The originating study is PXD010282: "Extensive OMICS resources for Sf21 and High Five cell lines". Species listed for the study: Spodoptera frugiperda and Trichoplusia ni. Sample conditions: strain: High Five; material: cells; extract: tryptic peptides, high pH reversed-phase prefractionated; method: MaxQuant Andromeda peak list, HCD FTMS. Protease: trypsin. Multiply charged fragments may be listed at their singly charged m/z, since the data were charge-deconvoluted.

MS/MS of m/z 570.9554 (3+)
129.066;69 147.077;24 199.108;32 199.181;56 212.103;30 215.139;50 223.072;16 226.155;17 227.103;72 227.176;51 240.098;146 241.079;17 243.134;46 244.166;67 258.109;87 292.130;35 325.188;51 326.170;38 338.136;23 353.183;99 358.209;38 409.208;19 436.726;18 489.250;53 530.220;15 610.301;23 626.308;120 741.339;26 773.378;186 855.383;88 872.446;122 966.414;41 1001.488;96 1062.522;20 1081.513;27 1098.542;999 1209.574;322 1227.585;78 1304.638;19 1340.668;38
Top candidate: EQILEPEVFHMNPK
How sure: near certain, 99%
Close rivals: n/a
Monoisotopic mass: 1709.8447 Da; Precursor mass error: -0.2 ppm; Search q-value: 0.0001; Precursor neutral mass: 1709.844 Da; Order taken from the database: E1-Q2, P13-K14
Matched peaks:
int EP-CO 199.108
int IL-CO 199.181
int NP 212.103
int LE-CO 215.139
y2-H2O 226.155
int EP 227.103
int IL 227.176
b2-H2O 240.098
b2-NH3 241.079
int LE 243.134
y2 244.166
b2 258.109
int PEV 326.170
b3-H2O 353.183
y3 358.209
y7(2+) 436.726
y4 489.250
int FHMN 530.220
int PEVFH 610.301
y5 626.308
int PEVFHM 741.339
y6 773.378
y7 872.446
y8 1001.488
y9-NH3 1081.513
y9 1098.542
y10-H2O 1209.574
y10 1227.585
y11 1340.668